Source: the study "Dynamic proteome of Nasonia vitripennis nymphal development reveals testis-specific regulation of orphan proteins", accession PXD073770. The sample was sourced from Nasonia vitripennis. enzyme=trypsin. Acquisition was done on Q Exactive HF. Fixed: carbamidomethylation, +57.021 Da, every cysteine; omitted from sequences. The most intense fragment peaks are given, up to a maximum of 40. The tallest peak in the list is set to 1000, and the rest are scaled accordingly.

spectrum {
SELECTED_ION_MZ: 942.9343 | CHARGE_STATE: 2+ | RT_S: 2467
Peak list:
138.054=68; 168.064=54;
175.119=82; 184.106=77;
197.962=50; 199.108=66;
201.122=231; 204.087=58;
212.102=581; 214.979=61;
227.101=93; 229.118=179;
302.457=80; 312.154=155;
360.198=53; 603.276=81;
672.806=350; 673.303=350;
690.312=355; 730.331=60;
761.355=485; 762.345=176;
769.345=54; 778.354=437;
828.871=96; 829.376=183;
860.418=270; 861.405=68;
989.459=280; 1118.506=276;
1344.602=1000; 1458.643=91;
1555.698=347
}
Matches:
#1 EVTPNPEEEVASNEANR, probability 99%
Elemental formula: C76H121N23O33
Matched intensity: 90%
Cleavages seen: 12 of 16
Protein: H15 domain-containing protein (100116183, A0A7M7G1N2)
Protein positions: 153-169
Species: Nasonia vitripennis
Neutral mass: 1883.854 Da
Order not shown by the fragments: E1-V2, P6-E7, N13-E14, A15-N16
Assigned peaks: y1 = 175.119 | internal PN-CO = 184.106 | internal TP = 199.108 | a2 = 201.122 | internal PN = 212.102 | internal PE = 227.101 | b2 = 229.118 | b3-H2O = 312.154 | y3 = 360.198 | y5 = 603.276 | y12(2+) = 672.806 | y12(2+) 13C = 673.303 | y6 = 690.312 | y7 = 761.355 | y14-H2O(2+) = 769.345 | y14(2+) = 778.354 | y15(2+) = 828.871 | y15(2+) 13C = 829.376 | y8 = 860.418 | y9 = 989.459 | y10 = 1118.506 | y12 = 1344.602 | y13 = 1458.643 | y14 = 1555.698